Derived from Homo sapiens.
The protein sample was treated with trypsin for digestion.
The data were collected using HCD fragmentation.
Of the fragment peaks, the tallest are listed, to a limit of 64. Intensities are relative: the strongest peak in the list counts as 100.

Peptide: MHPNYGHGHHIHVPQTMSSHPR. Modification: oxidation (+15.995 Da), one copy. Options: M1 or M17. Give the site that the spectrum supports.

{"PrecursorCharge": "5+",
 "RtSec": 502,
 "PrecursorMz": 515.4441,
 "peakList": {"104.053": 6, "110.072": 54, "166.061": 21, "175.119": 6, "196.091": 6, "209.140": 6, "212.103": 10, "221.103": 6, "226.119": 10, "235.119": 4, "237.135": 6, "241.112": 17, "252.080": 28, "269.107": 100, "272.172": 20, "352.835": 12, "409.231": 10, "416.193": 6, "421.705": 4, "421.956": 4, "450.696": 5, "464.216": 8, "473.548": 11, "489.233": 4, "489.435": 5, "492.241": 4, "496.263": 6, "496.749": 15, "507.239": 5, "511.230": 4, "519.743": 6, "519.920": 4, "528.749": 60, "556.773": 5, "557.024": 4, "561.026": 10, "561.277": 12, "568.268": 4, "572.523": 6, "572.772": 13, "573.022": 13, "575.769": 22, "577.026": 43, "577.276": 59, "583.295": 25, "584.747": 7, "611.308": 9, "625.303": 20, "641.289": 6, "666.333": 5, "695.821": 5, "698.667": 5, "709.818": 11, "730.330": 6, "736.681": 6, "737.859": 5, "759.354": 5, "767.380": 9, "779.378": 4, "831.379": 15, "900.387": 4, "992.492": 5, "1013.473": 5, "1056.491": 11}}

The modification is assigned to M17: MHPNYGHGHHIHVPQTM(ox)SSHPR. Placement on M17 fits b2 at 269.107, y9 2+ at 528.749 and y16 3+ at 625.303; placement on M1 does not.

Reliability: secure, 99%
Ions assigned:
- 269.107: b2
- 528.749: y9 2+
- 110.072: immonium H
- 583.295: y5
- 272.172: y2
- 625.303: y16 3+
- 241.112: a2
- 496.749: y9-CH4SO 2+
- 831.379: y7
- 352.835: y9 3+
- 709.818: b12 2+
- 1056.491: y9
- 473.548: b12 3+
- 226.119: internal-PQ
- 409.231: y3
- 212.103: internal-PN
- 767.380: y7-CH4SO
- 584.747: b10 2+
- 519.743: y9-H2O 2+
- 496.263: y4
- 736.681: y19 3+
- 104.053: immonium M
- 237.135: internal-HV
- 209.140: internal-HV-CO
- 641.289: b11 2+
- 416.193: y7 2+
- 730.330: y6
- 175.119: y1
- 666.333: y6-CH4SO
- 759.354: b13 2+
- 992.492: y9-CH4SO
- 489.435: y21 5+ isotope
- 698.667: y18 3+
- 489.233: y21 5+
- 235.119: internal-HP